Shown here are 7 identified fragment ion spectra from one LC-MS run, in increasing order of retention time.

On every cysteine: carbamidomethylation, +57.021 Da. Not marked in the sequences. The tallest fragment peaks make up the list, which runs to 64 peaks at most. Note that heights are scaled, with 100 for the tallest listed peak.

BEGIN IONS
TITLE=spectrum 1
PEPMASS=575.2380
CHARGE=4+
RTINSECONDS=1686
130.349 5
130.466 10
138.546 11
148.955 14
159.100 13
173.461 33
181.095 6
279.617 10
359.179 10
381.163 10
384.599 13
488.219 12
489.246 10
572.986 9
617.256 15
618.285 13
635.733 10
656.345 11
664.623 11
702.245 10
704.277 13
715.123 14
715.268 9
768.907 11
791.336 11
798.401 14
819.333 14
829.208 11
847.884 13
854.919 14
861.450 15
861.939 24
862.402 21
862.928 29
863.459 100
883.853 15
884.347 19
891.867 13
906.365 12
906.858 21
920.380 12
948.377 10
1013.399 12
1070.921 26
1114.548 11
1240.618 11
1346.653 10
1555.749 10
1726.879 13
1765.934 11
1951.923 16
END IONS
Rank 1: KEEEEEEEENRM[Oxidation]SEEAER - 99%
Backbone bonds with an ion: 9 of 17
Order not fixed by the main ion series: K1-E3, E8-S13, A16-E17
Matched peaks: [(159.100, "z1"), (359.179, "z3"), (488.219, "z4"), (617.256, "z5"), (819.333, "z13²⁺"), (883.853, "z14²⁺"), (948.377, "z15²⁺"), (791.336, "c6"), (920.380, "c7"), (906.365, "c14²⁺"), (1070.921, "c17²⁺"), (884.347, "z14²⁺ M+1")]

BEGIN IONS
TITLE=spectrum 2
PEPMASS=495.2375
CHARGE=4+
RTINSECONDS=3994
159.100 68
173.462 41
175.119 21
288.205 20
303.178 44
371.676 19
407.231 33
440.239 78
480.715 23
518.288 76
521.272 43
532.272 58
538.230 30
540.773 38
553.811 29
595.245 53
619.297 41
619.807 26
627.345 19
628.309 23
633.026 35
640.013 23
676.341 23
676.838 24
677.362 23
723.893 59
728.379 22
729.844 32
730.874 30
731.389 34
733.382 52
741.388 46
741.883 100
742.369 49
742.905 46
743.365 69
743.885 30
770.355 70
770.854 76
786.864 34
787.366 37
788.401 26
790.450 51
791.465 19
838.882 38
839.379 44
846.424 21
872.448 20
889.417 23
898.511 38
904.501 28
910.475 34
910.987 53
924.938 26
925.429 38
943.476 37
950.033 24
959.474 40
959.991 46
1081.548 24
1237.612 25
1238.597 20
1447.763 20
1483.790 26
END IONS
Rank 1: FLENRINDAM[Oxidation]NMGHTAK - 99%
Backbone bonds with an ion: 12 of 16
Order not fixed by the main ion series: F1-E3, A9-M10, M12-G13
Matched peaks: [(303.178, "z3"), (440.239, "z4"), (628.309, "z6"), (371.676, "z7²⁺"), (480.715, "z9²⁺"), (538.230, "z10²⁺"), (595.245, "z11²⁺"), (729.844, "z13²⁺"), (786.864, "z14²⁺"), (407.231, "c3"), (521.272, "c4"), (677.362, "c5"), (790.450, "c6"), (904.501, "c7"), (1237.612, "c10"), (619.297, "c10²⁺"), (770.355, "c13²⁺"), (838.882, "c14²⁺"), (889.417, "c15²⁺"), (924.938, "c16²⁺"), (770.854, "c13²⁺ M+1"), (787.366, "z14²⁺ M+1"), (839.379, "c14²⁺ M+1")]

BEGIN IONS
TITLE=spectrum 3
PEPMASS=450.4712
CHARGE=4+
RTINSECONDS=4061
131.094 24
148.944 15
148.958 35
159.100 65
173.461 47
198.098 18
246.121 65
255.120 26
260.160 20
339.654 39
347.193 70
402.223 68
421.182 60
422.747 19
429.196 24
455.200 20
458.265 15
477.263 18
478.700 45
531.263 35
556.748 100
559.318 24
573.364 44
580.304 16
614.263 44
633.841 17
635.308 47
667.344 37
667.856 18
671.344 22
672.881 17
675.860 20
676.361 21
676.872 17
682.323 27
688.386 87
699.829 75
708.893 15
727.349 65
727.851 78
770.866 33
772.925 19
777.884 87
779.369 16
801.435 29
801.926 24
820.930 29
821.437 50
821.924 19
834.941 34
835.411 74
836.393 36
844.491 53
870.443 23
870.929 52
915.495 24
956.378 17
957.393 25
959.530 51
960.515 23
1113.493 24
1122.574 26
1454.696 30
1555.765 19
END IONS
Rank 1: IESLIDRDYM[Oxidation]ERDK - 99%
Backbone bonds with an ion: 11 of 13
Order not fixed by the main ion series: I1-E2
Matched peaks: [(131.094, "z1"), (246.121, "z2"), (402.223, "z3"), (531.263, "z4"), (339.654, "z5²⁺"), (421.182, "z6²⁺"), (956.378, "z7"), (478.700, "z7²⁺"), (556.748, "z8²⁺"), (614.263, "z9²⁺"), (727.349, "z11²⁺"), (770.866, "z12²⁺"), (260.160, "c2"), (347.193, "c3"), (573.364, "c5"), (688.386, "c6"), (844.491, "c7"), (422.747, "c7²⁺"), (959.530, "c8"), (1122.574, "c9"), (635.308, "c10²⁺"), (699.829, "c11²⁺"), (777.884, "c12²⁺"), (835.411, "c13²⁺"), (957.393, "z7+H"), (1113.493, "z8+H"), (1454.696, "z11+H"), (727.851, "z11²⁺ M+1")]

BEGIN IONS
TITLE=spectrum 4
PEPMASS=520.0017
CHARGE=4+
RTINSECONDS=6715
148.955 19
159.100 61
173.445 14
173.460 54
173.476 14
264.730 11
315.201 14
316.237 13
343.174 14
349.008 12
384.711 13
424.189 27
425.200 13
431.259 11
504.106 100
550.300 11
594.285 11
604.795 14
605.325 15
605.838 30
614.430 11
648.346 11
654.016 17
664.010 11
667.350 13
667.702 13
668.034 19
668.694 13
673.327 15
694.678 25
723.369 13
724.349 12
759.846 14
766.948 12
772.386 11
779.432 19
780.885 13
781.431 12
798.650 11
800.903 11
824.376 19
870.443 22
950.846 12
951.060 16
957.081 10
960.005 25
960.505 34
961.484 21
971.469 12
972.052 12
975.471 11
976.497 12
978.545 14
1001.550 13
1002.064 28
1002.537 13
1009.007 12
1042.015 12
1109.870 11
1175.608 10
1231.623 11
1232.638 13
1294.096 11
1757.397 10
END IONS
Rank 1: KIGDEYFTFITDCKDPK - 99%
Backbone bonds with an ion: 9 of 16
Order not fixed by the main ion series: K1-G3, F9-I10, T11-D12, C13-K14, D15-K17
Matched peaks: [(343.174, "z3"), (424.189, "z7²⁺"), (604.795, "z10²⁺"), (759.846, "z12²⁺"), (824.376, "z13²⁺"), (316.237, "c3"), (431.259, "c4"), (723.369, "c6"), (870.443, "c7"), (971.469, "c8"), (1231.623, "c10"), (724.349, "c12²⁺")]

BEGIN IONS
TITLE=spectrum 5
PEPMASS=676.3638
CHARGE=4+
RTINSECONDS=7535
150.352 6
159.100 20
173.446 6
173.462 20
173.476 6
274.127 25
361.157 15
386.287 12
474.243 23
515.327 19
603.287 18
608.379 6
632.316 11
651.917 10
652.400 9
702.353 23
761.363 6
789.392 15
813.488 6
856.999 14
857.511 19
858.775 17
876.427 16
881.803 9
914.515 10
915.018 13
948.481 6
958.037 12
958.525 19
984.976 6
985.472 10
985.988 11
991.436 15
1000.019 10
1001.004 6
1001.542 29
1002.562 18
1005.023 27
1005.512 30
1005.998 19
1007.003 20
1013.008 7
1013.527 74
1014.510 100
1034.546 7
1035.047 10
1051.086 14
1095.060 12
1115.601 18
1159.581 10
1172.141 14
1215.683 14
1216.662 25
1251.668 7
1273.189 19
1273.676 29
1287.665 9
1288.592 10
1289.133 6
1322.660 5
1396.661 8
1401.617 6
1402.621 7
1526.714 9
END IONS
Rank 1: LRVEHLPLLTIEPPSDSSVELSDR - 99%
Backbone bonds with an ion: 14 of 23
Order not fixed by the main ion series: L1-V3, L6-I11, E12-P14
Matched peaks: [(1288.592, "y12"), (159.100, "z1"), (274.127, "z2"), (361.157, "z3"), (474.243, "z4"), (603.287, "z5"), (702.353, "z6"), (789.392, "z7"), (876.427, "z8"), (991.436, "z9"), (1401.617, "z13"), (1095.060, "z20²⁺"), (1159.581, "z21²⁺"), (386.287, "c3"), (515.327, "c4"), (652.400, "c5"), (651.917, "c11²⁺"), (813.488, "c14²⁺"), (856.999, "c15²⁺"), (914.515, "c16²⁺"), (958.037, "c17²⁺"), (1001.542, "c18²⁺"), (1051.086, "c19²⁺"), (1115.601, "c20²⁺"), (1172.141, "c21²⁺"), (1215.683, "c22²⁺"), (1273.189, "c23²⁺"), (915.018, "c16²⁺ M+1"), (1402.621, "z13 M+1")]

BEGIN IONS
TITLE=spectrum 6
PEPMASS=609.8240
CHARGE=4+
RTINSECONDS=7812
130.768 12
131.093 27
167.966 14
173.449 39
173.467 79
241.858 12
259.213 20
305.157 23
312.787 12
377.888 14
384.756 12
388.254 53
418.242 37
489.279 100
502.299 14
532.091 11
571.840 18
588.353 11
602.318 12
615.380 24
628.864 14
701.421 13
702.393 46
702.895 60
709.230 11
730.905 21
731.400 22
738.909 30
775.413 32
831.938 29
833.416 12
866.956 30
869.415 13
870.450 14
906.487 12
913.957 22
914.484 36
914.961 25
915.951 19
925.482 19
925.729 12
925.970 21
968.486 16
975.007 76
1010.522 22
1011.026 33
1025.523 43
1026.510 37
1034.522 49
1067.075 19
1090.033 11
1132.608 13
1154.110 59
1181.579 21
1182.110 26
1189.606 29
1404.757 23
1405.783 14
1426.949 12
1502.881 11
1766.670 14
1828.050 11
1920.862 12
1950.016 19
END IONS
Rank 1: KIENLCAMGFDRNAVIVALSSK - 98%
Backbone bonds with an ion: 14 of 21
Order not fixed by the main ion series: K1-I2, A7-M8, D11-V15
Matched peaks: [(131.093, "z1"), (305.157, "z3"), (418.242, "z4"), (489.279, "z5"), (588.353, "z6"), (701.421, "z7"), (628.864, "z12²⁺"), (702.393, "z13²⁺"), (730.905, "z14²⁺"), (831.938, "z16²⁺"), (968.486, "z18²⁺"), (1025.523, "z19²⁺"), (1090.033, "z20²⁺"), (259.213, "c2"), (388.254, "c3"), (502.299, "c4"), (615.380, "c5"), (775.413, "c6"), (1034.522, "c9"), (1181.579, "c10"), (925.482, "c16²⁺"), (975.007, "c17²⁺"), (1010.522, "c18²⁺"), (1067.075, "c19²⁺"), (1154.110, "c21²⁺"), (702.895, "z13²⁺ M+1"), (1011.026, "c18²⁺ M+1")]

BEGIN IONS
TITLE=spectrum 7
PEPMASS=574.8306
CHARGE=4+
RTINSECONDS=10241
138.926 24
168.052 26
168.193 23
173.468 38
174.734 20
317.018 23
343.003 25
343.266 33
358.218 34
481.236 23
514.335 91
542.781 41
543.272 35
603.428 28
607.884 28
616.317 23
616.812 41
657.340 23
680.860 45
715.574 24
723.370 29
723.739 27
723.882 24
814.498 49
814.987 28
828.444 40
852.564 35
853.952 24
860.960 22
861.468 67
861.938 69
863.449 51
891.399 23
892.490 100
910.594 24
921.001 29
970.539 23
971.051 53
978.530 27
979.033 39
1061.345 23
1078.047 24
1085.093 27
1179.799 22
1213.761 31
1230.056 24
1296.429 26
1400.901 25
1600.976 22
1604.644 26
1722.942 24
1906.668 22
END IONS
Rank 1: LVINGKPITIFQERDPTNIK - 90%
Backbone bonds with an ion: 8 of 19
Order not fixed by the main ion series: L1-I3, P7-I8, T9-I10, Q12-T17, N18-K20
Matched peaks: [(358.218, "z3"), (542.781, "z9²⁺"), (616.317, "z10²⁺"), (723.370, "z12²⁺"), (828.444, "z14²⁺"), (892.490, "z15²⁺"), (921.001, "z16²⁺"), (343.266, "c3"), (514.335, "c5"), (852.564, "c8"), (1213.761, "c11"), (970.539, "c17²⁺")]

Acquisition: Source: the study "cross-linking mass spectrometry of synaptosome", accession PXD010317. The sample comes from Mus musculus. Cross-linking mass spectrometry with the MS-cleavable cross-linker DSSO was used to map protein-protein interactions and complex architecture in synaptosome and microsome fractions from mouse hippocampus and cerebellum. Each preparation was fractionated by strong cation exchange and the later, higher-charged fractions were analysed by LC-MS. The proteins had been digested by trypsin. Spectra from LTQ Orbitrap Elite, fragmentation method ETD.